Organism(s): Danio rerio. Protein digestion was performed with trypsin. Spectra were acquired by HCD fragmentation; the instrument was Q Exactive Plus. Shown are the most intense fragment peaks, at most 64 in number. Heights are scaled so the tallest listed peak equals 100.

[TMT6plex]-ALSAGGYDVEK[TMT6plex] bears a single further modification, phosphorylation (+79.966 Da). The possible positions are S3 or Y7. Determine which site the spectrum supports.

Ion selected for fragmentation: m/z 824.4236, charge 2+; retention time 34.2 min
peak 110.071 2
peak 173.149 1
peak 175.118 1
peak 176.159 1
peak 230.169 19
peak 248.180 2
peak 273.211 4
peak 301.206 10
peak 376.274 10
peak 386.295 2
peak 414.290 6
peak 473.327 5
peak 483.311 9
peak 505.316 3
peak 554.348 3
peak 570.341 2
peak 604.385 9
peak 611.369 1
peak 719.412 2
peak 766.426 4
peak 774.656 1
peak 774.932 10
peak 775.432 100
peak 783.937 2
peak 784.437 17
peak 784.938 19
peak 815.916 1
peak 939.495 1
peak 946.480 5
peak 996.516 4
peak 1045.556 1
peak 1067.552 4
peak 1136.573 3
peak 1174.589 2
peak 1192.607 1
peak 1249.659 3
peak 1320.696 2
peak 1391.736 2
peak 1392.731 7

The site turns out to be S3: [TMT6plex]-ALS[Phospho]AGGYDVEK[TMT6plex]. A fit to y6 at 939.495, y7 at 996.516 and y8 at 1067.552 is obtained with S3 and not with Y7.

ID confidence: 99%
Explained peaks:
376.274,y1
505.316,y2
604.385,y3
719.412,y4
939.495,y6
996.516,y7
1067.552,y8
301.206,b1
414.290,b2
1136.573,y9-98
1249.659,y10-98
483.311,b3-98
554.348,b4-98
611.369,b5-98
946.480,b8-98
1045.556,b9-98
1174.589,b10-98
273.211,a1
386.295,a2
775.432,prec-98(2+)
230.169,whole tag